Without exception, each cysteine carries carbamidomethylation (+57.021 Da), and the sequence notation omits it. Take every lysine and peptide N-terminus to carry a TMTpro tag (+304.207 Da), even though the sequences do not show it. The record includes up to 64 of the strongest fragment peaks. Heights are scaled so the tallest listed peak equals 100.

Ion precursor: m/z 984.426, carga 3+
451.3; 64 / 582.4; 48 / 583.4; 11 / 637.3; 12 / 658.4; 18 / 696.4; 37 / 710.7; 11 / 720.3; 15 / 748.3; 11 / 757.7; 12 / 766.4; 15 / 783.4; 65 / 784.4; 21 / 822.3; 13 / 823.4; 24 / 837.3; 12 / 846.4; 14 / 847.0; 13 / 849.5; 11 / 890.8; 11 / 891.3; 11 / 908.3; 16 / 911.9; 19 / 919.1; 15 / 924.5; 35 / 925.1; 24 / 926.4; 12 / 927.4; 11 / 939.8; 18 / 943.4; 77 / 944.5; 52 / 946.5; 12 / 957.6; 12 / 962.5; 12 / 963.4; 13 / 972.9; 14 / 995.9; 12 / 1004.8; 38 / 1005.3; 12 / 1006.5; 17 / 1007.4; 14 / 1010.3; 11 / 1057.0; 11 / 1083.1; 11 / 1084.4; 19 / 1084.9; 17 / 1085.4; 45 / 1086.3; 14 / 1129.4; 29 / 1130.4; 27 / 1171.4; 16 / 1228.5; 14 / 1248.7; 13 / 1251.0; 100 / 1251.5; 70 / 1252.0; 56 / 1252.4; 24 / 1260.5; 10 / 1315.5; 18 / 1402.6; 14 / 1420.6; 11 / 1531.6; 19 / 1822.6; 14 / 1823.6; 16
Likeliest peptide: TACGECTSGSSECMWCSNMK (firm)
Modified residues: only the fixed ones | Chemical formula: C104[13C]14H189N29[15N]4O42S6 | Calculated monoisotopic mass: 2950.2343 Da | Intensity explained: 57% | Measured neutral mass: 2950.256 Da | Residues the ladder does not order: T1-C3, G4-E5, C6-T7, S11-E12
Fragment assignments: y_1+ at 451.3, y_2+ at 582.4, y_2+ isotope at 583.4, b_3+ at 637.3, b_10++ at 658.4, y_3+ at 696.4, b_12++ or y_4-NH3+ at 766.4, y_4+ at 783.4, y_4+ isotope at 784.4, b_5+ at 823.4, b_13-H2O++ at 837.3, b_13++ at 846.4, y_12++ at 891.3, b_14++ at 911.9, y_5-NH3+ at 926.4, y_5+ at 943.4, y_5+ isotope at 944.5, b_15-H2O++ at 995.9, b_15++ at 1004.8, b_7+ at 1084.4, b_16++ at 1084.9, b_8+ at 1171.4, b_9+ at 1228.5, b_19++ at 1251.0, y_7+ at 1260.5, b_10+ at 1315.5, b_11+ or y_8-H2O+ at 1402.6, y_8+ at 1420.6, b_12+ at 1531.6, b_14+ at 1822.6, b_14+ isotope at 1823.6

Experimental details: The origin of the sample is Macaca mulatta. Sample conditions: run type: fraction series; material: seminal fluid; mixed conditions: pre-THC, moderate THC, heavy THC and post-discontinuation samples plus pooled reference. Protein cleavage by trypsin. Mass spectrometer used: Orbitrap Fusion. The fragment scans are low resolution (about ±0.5 m/z).